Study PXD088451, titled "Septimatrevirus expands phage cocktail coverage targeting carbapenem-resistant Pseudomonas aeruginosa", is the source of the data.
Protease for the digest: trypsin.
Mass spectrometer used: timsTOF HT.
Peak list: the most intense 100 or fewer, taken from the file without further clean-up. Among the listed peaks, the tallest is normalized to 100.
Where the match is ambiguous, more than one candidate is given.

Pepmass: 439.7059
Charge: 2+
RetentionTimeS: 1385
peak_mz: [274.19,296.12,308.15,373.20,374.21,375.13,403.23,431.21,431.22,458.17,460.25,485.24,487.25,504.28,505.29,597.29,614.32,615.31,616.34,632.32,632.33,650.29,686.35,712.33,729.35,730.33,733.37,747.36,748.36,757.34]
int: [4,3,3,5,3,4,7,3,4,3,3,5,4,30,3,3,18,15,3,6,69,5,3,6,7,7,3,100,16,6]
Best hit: MDQTEVR
Estimated confidence: near certain
Modifications: none; Precursor mass error: +1.0 ppm; Share of listed intensity explained: 77%; Precursor neutral mass: 877.397 Da
Fragment matches: 274.19 y2, 403.23 y3, 504.28 y4, 632.33 y5, 747.36 y6, 375.13 b3, 487.25 y4-17, 614.32 y5-18, 615.31 y5-17, 308.15 y5-17^2, 729.35 y6-18, 730.33 y6-17, 458.17 b4-18